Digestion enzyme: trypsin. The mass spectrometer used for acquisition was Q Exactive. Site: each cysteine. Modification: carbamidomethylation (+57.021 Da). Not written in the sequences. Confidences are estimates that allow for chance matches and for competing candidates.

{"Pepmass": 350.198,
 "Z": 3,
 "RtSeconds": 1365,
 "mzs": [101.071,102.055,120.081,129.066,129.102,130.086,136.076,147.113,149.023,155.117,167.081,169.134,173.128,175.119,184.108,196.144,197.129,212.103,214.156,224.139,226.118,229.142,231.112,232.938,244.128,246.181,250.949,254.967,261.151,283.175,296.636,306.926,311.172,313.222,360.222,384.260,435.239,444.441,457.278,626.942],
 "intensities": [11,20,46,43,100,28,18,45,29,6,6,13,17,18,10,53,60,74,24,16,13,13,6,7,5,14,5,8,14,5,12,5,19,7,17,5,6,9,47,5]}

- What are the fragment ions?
  101.071	imm(Q)
102.055	imm(E)
120.081	imm(F)
129.102	y1-H2O
130.086	y1-NH3
147.113	y1
244.128	y2-NH3
261.151	y2
313.222	b3
384.260	b4

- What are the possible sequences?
  1) KAIAEQFNK, 0.98

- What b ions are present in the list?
  b3 and b4.

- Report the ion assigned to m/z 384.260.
  Ion: b4. m/z: 384.260. Corresponds to the first 4 residues (KAIA), charge 1+.

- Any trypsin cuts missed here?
  1, after K1.